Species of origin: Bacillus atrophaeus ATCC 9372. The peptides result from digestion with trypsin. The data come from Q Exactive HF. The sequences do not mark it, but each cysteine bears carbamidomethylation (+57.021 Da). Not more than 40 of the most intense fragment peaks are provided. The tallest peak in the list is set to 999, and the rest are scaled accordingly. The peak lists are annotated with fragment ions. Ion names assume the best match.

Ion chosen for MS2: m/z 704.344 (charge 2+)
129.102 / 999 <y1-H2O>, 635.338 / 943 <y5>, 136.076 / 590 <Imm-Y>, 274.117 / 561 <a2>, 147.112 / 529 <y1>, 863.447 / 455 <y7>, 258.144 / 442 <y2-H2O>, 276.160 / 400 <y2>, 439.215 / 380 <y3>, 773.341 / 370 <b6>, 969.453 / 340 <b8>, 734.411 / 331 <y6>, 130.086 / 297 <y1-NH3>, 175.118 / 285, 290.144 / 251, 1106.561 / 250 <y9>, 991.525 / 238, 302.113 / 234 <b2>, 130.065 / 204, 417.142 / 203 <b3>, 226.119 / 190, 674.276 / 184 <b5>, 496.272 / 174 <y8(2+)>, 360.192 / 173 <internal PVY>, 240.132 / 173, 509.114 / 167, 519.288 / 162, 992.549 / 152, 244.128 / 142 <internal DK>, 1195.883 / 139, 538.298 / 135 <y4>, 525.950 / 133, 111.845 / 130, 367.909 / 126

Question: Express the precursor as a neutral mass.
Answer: The expression (m/z − 1.00728) × 2 evaluates to 1406.673 Da.

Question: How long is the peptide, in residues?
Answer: Its length is 11 residues.

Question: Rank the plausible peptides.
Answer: DWDKEVPVYEK
Confidence in the match: 0.99

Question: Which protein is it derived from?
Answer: Transketolase (BATR1942_06975, A0ABM5LWU4), residues 340 to 350.

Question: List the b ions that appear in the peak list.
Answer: b2, b3, b5, b6 and b8.